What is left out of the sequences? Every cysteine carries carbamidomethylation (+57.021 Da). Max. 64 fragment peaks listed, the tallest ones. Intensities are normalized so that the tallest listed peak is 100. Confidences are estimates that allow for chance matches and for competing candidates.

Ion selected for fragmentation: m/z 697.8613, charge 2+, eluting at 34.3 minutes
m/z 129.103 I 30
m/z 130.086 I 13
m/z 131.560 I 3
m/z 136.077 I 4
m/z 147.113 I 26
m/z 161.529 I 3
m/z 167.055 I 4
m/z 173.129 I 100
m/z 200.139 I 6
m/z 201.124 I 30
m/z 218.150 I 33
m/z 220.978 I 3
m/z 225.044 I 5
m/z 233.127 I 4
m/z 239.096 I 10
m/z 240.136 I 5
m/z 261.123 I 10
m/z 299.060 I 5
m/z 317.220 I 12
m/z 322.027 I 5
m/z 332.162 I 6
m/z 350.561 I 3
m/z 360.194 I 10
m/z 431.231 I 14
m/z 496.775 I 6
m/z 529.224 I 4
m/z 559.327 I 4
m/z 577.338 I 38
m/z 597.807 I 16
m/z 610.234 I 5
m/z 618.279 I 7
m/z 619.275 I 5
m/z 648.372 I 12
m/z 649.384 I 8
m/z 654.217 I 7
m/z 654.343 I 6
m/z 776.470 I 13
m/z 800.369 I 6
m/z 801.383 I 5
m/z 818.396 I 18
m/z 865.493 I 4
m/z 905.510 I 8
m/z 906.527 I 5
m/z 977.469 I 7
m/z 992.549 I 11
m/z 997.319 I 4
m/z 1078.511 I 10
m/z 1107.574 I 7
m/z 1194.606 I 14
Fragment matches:
ion	m/z
y1	147.11
y2	218.15
y3	317.22
y5	577.34
y6	648.37
y7	776.47
y8	905.51
y9	992.55
y9^2	496.78
y10	1107.57
y11	1194.61
y11^2	597.81
y12^2	654.34
b2	201.12
b8	818.40
b10	1078.51
y1-H2O	129.10
y1-NH3	130.09
y2-H2O	200.14
a2	173.13
int(PY)	261.12
int(APY)	332.16
int(PYV)	360.19
int(APYV)	431.23
imm Y	136.08
Candidate: SLSDSEKAPYVAK, near certain
Modifications: none
Mass error: -0.6 ppm
Intensity explained: 79%
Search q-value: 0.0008
Observed mass: 1393.708 Da

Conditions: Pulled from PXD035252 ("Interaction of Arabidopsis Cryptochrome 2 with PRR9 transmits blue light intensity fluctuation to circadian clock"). organism=Arabidopsis thaliana. Sample details: genotype: PRR9:PRR9-GFP transgenic; material: seedlings; treatment: blue light 40 µmol m-2 s-1; time: 5 h blue light from ZT0 (ZT5); medium: MS medium with 3% sucrose; extract: GFP-Trap immunoprecipitation of PRR9-GFP, on-bead trypsin digest. For digestion, trypsin was used. The mass spectrometer used was Orbitrap Fusion Lumos, with HCD as the fragmentation method.